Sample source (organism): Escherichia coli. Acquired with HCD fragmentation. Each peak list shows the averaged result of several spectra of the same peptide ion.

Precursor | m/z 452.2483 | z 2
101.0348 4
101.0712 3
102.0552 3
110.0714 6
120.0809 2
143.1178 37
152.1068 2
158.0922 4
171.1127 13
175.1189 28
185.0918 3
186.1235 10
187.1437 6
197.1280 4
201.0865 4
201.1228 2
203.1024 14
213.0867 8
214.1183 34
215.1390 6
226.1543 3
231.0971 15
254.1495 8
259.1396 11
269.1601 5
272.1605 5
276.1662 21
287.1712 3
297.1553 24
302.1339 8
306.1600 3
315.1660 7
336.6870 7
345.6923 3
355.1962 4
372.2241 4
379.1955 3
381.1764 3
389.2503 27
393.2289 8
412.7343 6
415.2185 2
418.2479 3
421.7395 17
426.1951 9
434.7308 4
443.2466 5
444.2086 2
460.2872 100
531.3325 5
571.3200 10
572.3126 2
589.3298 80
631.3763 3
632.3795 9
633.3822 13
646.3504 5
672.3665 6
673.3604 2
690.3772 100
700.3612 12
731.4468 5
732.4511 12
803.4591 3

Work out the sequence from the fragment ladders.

From precursor m/z 452.2483 and charge 2+, the neutral mass comes to 902.482 Da.

y ions read from the C-terminal end; the starting point is water plus a proton (19.018):
y1 175.1189: +156.1011 = R
y2 276.1662: +101.0473 = T
y3 389.2503: +113.0841 = L/I
y4 460.2872: +71.0369 = A
y5 589.3298: +129.0426 = E
y6 690.3772: +101.0474 = T
y7 803.4591: +113.0819 = L/I
The whole peptide (MH+) lies 100.03 above the last y ion, matching G with the terminal +43.01

Reading the b ions from the N-terminus, with a proton (1.007) as the start:
b1 101.0348: +100.0275 = G with the terminal +43.01
b2 214.1183: +113.0835 = L/I
b3 315.1660: +101.0477 = T
b4 444.2086: +129.0426 = E

The peptide assignment is [+43.0058]-GLTEALTR, for which the calculated mass is 902.482 Da. The masses do not tell L from I, so that choice is not read from the ladders.

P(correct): 99%
Fragment matches:
101.0348,b1+
102.0552,E immonium
158.0922,y1-NH3+
175.1189,y1+
186.1235,a2+
187.1437,int LT-CO
197.1280,int LT-H2O
201.0865,int EA
203.1024,int TE-CO
213.0867,int TE-H2O
214.1183,b2+
215.1390,int LT
231.0971,int TE
259.1396,y2-NH3+
276.1662,y2+
287.1712,a3+
297.1553,b3-H2O+
302.1339,int TEA
315.1660,b3+
336.6870,y6-H2O++
345.6923,y6++
372.2241,y3-NH3+
389.2503,y3+
393.2289,y7-H2O++
415.2185,int LTEA
426.1951,b4-H2O+
443.2466,p-H2O++
444.2086,b4+
460.2872,y4+
571.3200,y5-H2O+
589.3298,y5+
672.3665,y6-H2O+
673.3604,y6-H2O+ 13C
690.3772,y6+
803.4591,y7+